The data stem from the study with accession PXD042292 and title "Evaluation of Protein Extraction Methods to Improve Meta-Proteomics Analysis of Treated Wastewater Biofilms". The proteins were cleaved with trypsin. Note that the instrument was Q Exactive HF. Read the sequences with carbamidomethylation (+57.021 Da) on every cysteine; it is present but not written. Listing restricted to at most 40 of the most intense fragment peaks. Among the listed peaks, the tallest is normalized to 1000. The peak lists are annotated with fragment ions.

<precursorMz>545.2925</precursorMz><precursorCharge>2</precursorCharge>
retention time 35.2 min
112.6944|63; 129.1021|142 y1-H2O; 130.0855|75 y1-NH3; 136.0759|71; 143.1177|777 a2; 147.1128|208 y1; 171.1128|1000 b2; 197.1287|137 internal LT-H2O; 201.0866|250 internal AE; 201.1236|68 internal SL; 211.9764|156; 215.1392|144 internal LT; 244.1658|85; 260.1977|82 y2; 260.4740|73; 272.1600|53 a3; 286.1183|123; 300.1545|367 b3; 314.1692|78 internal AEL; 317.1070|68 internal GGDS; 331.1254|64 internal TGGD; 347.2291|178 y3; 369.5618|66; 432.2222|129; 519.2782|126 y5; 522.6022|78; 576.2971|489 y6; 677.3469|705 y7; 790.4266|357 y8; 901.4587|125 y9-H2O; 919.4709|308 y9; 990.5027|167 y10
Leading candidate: VAELTGGDSLK
Probability: 0.99
Elemental formula: C46H80N12O18; Theoretical neutral mass: 1088.5714 Da; Precursor mass error: -0.8 ppm; Bonds covered: 9 of 10; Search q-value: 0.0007